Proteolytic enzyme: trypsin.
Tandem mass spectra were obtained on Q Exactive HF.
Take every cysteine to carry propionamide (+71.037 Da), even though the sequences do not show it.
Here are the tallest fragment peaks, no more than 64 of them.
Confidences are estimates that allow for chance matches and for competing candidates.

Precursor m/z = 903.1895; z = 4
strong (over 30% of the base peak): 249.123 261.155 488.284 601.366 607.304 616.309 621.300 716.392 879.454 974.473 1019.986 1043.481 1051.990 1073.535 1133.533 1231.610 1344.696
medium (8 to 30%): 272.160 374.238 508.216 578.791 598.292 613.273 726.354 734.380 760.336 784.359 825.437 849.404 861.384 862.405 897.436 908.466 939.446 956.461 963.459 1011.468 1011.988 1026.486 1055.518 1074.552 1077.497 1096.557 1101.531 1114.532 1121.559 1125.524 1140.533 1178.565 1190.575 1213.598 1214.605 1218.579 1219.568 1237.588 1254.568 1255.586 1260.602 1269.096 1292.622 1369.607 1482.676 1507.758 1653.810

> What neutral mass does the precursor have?
A neutral mass of 3608.729 Da follows from (m/z − 1.00728) × 4.

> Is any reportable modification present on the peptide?
Yes, it is modified: oxidation on M24.

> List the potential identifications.
TFPNHYTIVTGLYPESHGIIDNNM(ox)YDINLNK
Probability: 99%

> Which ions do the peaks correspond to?
249.123 = b2+, 261.155 = y2+, 272.160 = internal TGL, 374.238 = y3+, 488.284 = y4+, 508.216 = internal PESHG, 578.791 = b10-H2O++, 601.366 = y5+, 607.304 = b11-H2O++, 613.273 = internal PNHYT, 616.309 = b11++, 621.300 = internal PESHGI, 716.392 = y6+, 726.354 = internal PNHYTI, 760.336 = b6+, 861.384 = b7+, 879.454 = y7+, 956.461 = b8-H2O+, 974.473 = b8+, 1019.986 = y18-CH4SO++, 1026.486 = y8+, 1043.481 = y18-NH3++, 1051.990 = y18++, 1055.518 = b9-H2O+, 1073.535 = b9+, 1101.531 = y19-CH4SO++, 1133.533 = y19++, 1140.533 = y9+, 1178.565 = b21++, 1190.575 = y10-CH4SO+, 1213.598 = b11-H2O+, 1214.605 = b11-H2O+ isotope, 1218.579 = y21++, 1231.610 = b11+, 1254.568 = y10+, 1260.602 = y22-NH3++, 1269.096 = y22++, 1292.622 = b23++, 1344.696 = b12+, 1369.607 = y11+, 1482.676 = y12+, 1507.758 = b13+